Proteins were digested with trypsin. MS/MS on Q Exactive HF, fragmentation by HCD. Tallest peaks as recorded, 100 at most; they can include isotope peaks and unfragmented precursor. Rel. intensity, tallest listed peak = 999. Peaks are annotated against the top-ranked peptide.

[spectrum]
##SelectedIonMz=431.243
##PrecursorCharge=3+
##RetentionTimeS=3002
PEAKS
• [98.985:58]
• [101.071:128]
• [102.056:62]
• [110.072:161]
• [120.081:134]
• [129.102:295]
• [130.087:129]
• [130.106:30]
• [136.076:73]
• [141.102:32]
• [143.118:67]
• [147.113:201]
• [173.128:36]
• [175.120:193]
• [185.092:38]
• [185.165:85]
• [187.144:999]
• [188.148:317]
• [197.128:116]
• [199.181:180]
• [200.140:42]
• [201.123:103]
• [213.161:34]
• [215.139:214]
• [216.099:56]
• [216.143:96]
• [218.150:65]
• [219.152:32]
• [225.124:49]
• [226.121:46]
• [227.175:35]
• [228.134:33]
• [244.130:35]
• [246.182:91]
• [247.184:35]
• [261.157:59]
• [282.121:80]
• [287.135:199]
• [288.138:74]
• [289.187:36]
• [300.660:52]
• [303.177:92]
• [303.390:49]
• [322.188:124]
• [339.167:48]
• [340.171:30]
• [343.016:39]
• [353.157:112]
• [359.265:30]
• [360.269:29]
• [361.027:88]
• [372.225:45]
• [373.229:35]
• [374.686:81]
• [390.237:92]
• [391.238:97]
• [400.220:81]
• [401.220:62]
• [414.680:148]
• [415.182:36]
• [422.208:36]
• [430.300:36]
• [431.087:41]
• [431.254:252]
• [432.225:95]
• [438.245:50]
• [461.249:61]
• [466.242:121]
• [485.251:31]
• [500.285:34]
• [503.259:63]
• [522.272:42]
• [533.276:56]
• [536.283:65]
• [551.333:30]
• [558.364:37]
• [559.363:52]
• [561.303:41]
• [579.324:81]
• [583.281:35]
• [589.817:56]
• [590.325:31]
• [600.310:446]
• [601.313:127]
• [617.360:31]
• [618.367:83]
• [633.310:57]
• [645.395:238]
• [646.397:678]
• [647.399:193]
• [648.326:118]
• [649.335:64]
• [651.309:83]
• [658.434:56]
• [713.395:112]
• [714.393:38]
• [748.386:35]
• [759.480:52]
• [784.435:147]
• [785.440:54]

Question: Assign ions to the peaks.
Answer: 600.31 -> y_5 | 175.12 -> y_1 | 199.18 -> a_2 | 110.07 -> imm. H | 784.44 -> y_7 | 101.07 -> imm. Q | 601.31 -> y_5 13C | 322.19 -> int HAL | 353.16 -> int GSHA | 713.40 -> y_6 | 303.18 -> y_2 | 579.32 -> b_6 | 282.12 -> int GSH | 503.26 -> y_4 | 102.06 -> imm. E | 461.25 -> y_8(2+) | 589.82 -> y_11(2+) | 533.28 -> y_10(2+) | 785.44 -> y_7 13C | 300.66 -> y_5(2+) | 714.39 -> y_6 13C | 227.18 -> b_2 | 583.28 -> y_5-NH3 | 485.25 -> y_4-H2O | 551.33 -> a_6

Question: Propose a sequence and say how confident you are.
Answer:
* LLGSHALPAEQR - 0.99

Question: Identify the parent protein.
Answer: Terminal nucleotidyltransferase 4B (TENT4B, Q8NDF8), residues 8 to 19.